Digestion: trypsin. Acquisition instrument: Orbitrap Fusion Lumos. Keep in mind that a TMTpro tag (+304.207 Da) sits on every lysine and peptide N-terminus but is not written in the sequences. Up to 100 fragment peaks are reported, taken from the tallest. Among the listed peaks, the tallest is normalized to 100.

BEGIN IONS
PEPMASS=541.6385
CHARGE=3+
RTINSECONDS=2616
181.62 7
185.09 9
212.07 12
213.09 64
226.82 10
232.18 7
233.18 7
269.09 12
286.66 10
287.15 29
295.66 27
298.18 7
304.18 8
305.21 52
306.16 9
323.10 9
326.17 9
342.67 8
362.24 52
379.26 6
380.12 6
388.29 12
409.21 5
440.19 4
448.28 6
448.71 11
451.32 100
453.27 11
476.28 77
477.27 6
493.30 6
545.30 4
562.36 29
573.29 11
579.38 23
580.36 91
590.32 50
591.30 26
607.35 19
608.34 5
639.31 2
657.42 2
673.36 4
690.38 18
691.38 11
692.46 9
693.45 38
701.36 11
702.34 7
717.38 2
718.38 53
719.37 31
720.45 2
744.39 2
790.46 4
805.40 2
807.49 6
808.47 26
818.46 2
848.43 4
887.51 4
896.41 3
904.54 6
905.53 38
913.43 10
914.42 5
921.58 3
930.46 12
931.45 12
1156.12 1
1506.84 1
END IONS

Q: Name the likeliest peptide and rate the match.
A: GNNQPDIQ[Deamidated]K
Confidence in the match: high

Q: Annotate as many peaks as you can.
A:
* 451.32 = y1
* 580.36 = y2
* 693.45 = y3
* 808.47 = y4
* 905.53 = y5
* 453.27 = y5 2+
* 362.24 = b1
* 476.28 = b2
* 590.32 = b3
* 718.38 = b4
* 930.46 = b6
* 790.46 = y4-H2O
* 887.51 = y5-H2O
* 573.29 = b3-NH3
* 701.36 = b4-NH3
* 913.43 = b6-NH3
* 448.28 = a2
* 690.38 = a4
* 185.09 = internal PD-CO
* 213.09 = internal PD
* 326.17 = internal PDI
* 305.21 = intact tag